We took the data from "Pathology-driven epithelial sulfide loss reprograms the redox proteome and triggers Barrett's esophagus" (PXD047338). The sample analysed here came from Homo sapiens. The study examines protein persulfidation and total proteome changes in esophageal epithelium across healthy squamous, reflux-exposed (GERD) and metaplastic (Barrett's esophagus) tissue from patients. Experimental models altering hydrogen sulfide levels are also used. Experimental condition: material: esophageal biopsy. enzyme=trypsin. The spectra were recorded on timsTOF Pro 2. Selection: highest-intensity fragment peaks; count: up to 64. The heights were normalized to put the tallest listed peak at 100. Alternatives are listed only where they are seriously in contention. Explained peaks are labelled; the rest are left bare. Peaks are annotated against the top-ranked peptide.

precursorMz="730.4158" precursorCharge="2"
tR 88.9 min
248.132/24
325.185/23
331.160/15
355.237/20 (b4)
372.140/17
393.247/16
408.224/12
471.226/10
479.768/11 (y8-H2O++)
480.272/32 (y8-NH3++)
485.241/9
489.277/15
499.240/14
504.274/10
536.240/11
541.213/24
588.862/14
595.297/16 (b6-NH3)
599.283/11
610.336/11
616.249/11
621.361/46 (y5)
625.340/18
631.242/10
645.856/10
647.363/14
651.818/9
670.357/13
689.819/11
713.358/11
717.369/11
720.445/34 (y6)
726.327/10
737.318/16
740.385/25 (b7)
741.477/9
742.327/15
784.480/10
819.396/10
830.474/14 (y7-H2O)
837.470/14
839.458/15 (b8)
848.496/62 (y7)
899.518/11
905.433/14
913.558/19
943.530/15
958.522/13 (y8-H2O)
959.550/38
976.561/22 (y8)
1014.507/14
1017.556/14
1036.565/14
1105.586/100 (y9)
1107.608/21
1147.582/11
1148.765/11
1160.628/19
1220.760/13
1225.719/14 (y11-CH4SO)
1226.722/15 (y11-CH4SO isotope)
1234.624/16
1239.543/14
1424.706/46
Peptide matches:
1. VAALEQQVLM(+15.99)LTK, probability 90%
Elemental formula: C64H114N16O20S
Calculated mass: 1458.8116 Da
Intensity explained: 38%
Backbone bonds with an ion: 5 of 12
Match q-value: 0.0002
Source protein: TBC1 domain family member 2A (TBC1D2, Q9BYX2)
Neutral mass: 1458.817 Da
Order not shown by the fragments: V1-L4, L9-K13